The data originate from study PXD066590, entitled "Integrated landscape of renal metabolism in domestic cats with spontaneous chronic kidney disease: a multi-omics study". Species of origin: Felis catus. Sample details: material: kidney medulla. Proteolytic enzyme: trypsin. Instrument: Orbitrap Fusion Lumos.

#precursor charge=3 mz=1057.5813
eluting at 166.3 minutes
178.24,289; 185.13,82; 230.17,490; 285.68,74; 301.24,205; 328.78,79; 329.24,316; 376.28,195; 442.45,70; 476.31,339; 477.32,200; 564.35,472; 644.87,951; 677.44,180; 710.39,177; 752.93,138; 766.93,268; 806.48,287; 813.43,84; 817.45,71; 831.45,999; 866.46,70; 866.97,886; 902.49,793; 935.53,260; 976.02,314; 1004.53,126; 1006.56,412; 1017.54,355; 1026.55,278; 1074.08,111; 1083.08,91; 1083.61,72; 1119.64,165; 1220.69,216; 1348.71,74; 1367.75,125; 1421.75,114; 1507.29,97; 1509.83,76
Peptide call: [+229.1629]-VFPNK[+229.1629]EDMLEAAFTLAEEISTK[+229.1629] [confident, 99%]
Modifications: a TMT 6/10/11-plex tag on the N-terminus, a TMT 6/10/11-plex tag on K5 and a TMT 6/10/11-plex tag on K22
Calculated mass: 3169.7189 Da
Precursor error: +1.0 ppm
Share of listed intensity explained: 89%
Bonds covered: 17 of 21
Precursor neutral mass: 3169.722 Da
Fragment assignments: 376.28: y1, 477.32: y2, 564.35: y3, 677.44: y4, 806.48: y5, 935.53: y6, 1006.56: y7, 1119.64: y8, 1220.69: y9, 1367.75: y10, 1509.83: y12, 1421.75: y21²⁺, 329.24: b1, 476.31: b2, 644.87: b7²⁺, 710.39: b8²⁺, 766.93: b9²⁺, 831.45: b10²⁺, 866.97: b11²⁺, 902.49: b12²⁺, 976.02: b13²⁺, 1026.55: b14²⁺, 1083.08: b15²⁺, 1017.54: b14-H2O²⁺, 1074.08: b15-H2O²⁺, 301.24: a1, 185.13: internal-LA, 813.43: internal-PNK[+229.1629]ED, 230.17: tag ion